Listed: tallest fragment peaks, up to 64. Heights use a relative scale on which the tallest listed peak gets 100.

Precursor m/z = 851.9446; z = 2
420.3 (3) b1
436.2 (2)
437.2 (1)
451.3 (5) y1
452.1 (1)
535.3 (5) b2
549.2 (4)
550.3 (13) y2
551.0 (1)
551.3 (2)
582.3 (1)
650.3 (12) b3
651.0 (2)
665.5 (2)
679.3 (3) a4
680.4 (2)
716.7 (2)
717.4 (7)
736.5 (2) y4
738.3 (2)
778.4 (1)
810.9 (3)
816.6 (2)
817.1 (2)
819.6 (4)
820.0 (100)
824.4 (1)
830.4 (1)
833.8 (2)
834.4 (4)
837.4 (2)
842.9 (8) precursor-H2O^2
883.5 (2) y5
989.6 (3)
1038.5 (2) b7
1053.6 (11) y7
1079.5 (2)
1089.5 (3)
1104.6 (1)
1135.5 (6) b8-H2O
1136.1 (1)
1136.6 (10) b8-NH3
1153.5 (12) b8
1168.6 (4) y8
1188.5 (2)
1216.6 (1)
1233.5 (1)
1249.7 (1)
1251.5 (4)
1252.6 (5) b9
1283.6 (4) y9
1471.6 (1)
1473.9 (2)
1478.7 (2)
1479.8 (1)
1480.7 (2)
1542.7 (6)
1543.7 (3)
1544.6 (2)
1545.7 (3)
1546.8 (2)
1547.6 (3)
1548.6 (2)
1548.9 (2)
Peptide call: [+304.2071]-DDDGLM[+15.9949]ADVK[+304.2071] (0.99)
Elemental formula: C59[13C]14H121N13[15N]4O26S | Mass error: +0.4 ppm | Source protein: Putative thioesterase (KY5_7339, A0A291QLE5) | Taxon: Streptomyces formicae | Order taken from the database: G4-L5

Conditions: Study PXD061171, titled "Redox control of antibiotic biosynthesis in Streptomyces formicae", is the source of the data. Sample from Streptomyces formicae. Sample details: material: whole-cell biomass; medium: SFM agar; time: 5 days growth. The proteins underwent trypsin digestion. Recorded with CID fragmentation (instrument: Orbitrap Eclipse). The fragment scans are low resolution (about ±0.5 m/z).